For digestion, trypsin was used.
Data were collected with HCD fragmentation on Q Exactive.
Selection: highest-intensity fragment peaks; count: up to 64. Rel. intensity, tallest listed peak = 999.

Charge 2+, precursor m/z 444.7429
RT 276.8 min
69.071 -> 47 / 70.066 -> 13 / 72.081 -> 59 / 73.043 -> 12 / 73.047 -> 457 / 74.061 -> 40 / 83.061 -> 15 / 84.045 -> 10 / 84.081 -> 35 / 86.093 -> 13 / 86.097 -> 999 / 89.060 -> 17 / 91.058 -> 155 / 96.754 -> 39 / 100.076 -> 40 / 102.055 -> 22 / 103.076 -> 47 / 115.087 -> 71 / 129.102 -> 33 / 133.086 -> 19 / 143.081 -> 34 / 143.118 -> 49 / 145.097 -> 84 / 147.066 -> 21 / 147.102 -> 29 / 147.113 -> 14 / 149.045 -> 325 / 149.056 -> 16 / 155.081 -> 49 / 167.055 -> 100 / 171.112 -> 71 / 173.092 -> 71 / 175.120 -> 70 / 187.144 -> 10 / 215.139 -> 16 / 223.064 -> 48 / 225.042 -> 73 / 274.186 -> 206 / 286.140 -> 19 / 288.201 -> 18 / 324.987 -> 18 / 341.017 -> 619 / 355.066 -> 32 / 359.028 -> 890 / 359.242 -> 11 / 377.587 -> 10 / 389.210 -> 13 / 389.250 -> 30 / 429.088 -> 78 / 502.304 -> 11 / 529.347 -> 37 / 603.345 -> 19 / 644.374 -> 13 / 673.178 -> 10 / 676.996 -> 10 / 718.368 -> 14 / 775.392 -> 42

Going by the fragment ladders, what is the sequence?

The precursor, m/z 444.7429 with charge state 2+, has neutral mass 887.471 Da.

y-ion series, C-terminus onward, starting at 19.018 (water plus a proton):
y1 175.120: +156.102 = R
y2 274.186: +99.066 = V
y3 389.210: +115.024 = D
y4 502.304: +113.094 = L/I
y5 603.345: +101.041 = T
y6 718.368: +115.023 = D
y7 775.392: +57.024 = G
From the last y ion to the whole peptide (MH+): 113.09 = L/I

b-ion series, N-terminus onward, starting at 1.007 (a proton):
b2 171.112: +170.105 = possibly A + V, or G + L/I (order not shown)
b3 286.140: +115.028 = D

Peptide: IGDTIDVR | calculated mass: 887.471 Da. The masses do not tell L from I, so that choice is not read from the ladders.

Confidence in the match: 0.99
Fragment assignments: y1 (175.120); y2 (274.186); y3 (389.210); y4 (502.304); y5 (603.345); y6 (718.368); y7 (775.392); b2 (171.112); b3 (286.140); a2 (143.118); Imm-V (72.081); Imm-T (74.061); Imm-L/I (86.097)